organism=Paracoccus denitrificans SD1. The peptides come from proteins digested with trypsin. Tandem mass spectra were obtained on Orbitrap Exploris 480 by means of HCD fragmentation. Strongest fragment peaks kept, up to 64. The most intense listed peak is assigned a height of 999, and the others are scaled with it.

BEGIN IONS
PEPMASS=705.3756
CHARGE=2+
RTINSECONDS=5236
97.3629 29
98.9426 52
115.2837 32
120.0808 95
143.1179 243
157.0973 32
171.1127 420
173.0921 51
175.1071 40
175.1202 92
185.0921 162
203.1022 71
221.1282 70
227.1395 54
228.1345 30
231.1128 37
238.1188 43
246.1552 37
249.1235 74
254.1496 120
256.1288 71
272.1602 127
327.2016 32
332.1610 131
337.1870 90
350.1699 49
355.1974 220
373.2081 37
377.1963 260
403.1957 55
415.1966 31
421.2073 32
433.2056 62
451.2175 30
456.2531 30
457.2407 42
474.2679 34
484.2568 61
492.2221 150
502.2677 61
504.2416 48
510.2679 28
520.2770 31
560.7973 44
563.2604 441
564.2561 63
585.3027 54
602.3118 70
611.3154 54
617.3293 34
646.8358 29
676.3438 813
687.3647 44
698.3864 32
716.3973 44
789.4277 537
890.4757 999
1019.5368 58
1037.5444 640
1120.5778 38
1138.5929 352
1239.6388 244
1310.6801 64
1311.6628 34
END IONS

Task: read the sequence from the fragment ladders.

The precursor's neutral mass is 1408.737 Da, given m/z 705.3756 and charge 2+.

Stepping through the y ions from the C-terminus, beginning from water plus a proton (19.018):
y1 175.1202: +156.1024 = R
y2 246.1552: +71.0350 = A
y3 377.1963: +131.0411 = M
y4 492.2221: +115.0258 = D
y5 563.2604: +71.0383 = A
y6 676.3438: +113.0834 = L/I
y7 789.4277: +113.0839 = L/I
y8 890.4757: +101.0480 = T
y9 1037.5444: +147.0687 = F
y10 1138.5929: +101.0485 = T
y11 1239.6388: +101.0459 = T
y12 1310.6801: +71.0413 = A
MH+ minus the last y ion: 99.06 = V

Reading the b ions from the N-terminus, with a proton (1.007) as the start:
b2 171.1127: +170.1054 = a gap that fits A + V, or G + L/I (order open)
b3 272.1602: +101.0475 = T
b4 373.2081: +101.0479 = T
b5 520.2770: +147.0689 = F

VATTFTIIADMAR is the matched peptide, and its calculated mass is 1408.738 Da. Caveat: nothing in these steps tells L from I.

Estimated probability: 99%
Fragment matches: immonium F = 120.0808 | a2 = 143.1179 | b2 = 171.1127 | int AT = 173.0921 | int TT-CO = 175.1071 | y1 = 175.1202 | int TT-H2O = 185.0921 | int TT = 203.1022 | int TF-CO = 221.1282 | int TF-H2O = 231.1128 | y2 = 246.1552 | int TF = 249.1235 | b3-H2O = 254.1496 | b3 = 272.1602 | int TTF-H2O = 332.1610 | int TTF = 350.1699 | b4-H2O = 355.1974 | b4 = 373.2081 | y3 = 377.1963 | int ATTF = 421.2073 | int TTFT = 451.2175 | y4 = 492.2221 | b5-H2O = 502.2677 | y9-H2O++ = 510.2679 | b5 = 520.2770 | y10-H2O++ = 560.7973 | y5 = 563.2604 | y11-H2O++ = 611.3154 | y12-H2O++ = 646.8358 | y6 = 676.3438 | b7-H2O = 716.3973 | y7 = 789.4277 | y8 = 890.4757 | y9-H2O = 1019.5368 | y9 = 1037.5444 | y10-H2O = 1120.5778 | y10 = 1138.5929 | y11 = 1239.6388 | y12 = 1310.6801